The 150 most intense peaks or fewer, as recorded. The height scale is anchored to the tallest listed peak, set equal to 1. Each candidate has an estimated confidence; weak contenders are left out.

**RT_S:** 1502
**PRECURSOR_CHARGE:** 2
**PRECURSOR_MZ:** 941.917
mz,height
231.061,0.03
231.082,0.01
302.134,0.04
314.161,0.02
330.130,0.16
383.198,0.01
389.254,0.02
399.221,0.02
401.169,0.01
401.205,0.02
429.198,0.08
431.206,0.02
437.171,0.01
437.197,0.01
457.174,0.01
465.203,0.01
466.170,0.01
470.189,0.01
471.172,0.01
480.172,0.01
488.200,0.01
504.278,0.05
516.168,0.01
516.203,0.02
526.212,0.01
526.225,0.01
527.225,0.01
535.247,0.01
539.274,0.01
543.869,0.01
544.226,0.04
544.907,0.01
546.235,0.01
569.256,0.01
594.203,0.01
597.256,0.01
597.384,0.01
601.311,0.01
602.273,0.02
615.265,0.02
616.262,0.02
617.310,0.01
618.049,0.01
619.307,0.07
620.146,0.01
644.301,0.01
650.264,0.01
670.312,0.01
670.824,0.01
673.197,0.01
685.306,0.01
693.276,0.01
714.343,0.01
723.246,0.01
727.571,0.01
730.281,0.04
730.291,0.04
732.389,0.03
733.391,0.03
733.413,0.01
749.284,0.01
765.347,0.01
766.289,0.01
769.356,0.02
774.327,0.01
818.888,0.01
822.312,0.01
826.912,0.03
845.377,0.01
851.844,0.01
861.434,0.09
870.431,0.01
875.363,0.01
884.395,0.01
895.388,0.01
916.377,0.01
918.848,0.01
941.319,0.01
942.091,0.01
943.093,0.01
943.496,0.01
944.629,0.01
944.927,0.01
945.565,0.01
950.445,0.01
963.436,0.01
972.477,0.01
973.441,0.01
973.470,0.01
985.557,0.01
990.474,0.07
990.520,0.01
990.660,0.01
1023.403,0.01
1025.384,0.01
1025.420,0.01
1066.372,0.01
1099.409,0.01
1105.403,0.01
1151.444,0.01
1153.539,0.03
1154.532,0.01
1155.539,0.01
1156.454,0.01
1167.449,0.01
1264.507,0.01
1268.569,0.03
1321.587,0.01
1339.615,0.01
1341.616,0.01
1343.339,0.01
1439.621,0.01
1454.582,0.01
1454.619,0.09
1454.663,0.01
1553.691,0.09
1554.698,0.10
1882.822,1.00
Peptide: DDVVDADYEEIDDNKK (0.99)
Modifications: none
Molecular formula: C78H119N19O35
Bonds covered: 13 of 15
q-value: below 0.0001
Protein match: Chaperone protein DnaK (dnaK, Q57AD7)
Position in protein: 620-635
Measured neutral mass: 1881.819 Da
Fragment matches:
| m/z | ion |
|---|---|
| 231.061 | b2 |
| 302.134 | a3 |
| 330.130 | b3 |
| 389.254 | y3 |
| 401.169 | int VDAD |
| 401.205 | a4 |
| 429.198 | b4 |
| 504.278 | y4 |
| 526.212 | b5-18 |
| 544.226 | b5 |
| 597.256 | b6-18 |
| 602.273 | y5-17 |
| 615.265 | b6 |
| 619.307 | y5 |
| 670.312 | y11^2 |
| 730.291 | b7 |
| 732.389 | y6 |
| 733.391 | y6 M+1 |
| 861.434 | y7 |
| 884.395 | y15^2 |
| 972.477 | y8-18 |
| 973.441 | y8-17 |
| 990.474 | y8 |
| 1151.444 | b10 |
| 1153.539 | y9 |
| 1264.507 | b11 |
| 1268.569 | y10 |
| 1321.587 | y11-18 |
| 1339.615 | y11 |
| 1454.619 | y12 |
| 1553.691 | y13 |
| 1554.698 | y13 M+1 |
| 1882.822 | p |

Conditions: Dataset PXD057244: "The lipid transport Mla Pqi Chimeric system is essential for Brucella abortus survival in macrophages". This sample is of Brucella abortus origin. Sample conditions: material: cell lysate; extract: Strep-tag affinity pull-down of MpcA (MagStrep XT beads). Digestion enzyme: trypsin. The spectra were recorded on timsTOF Pro.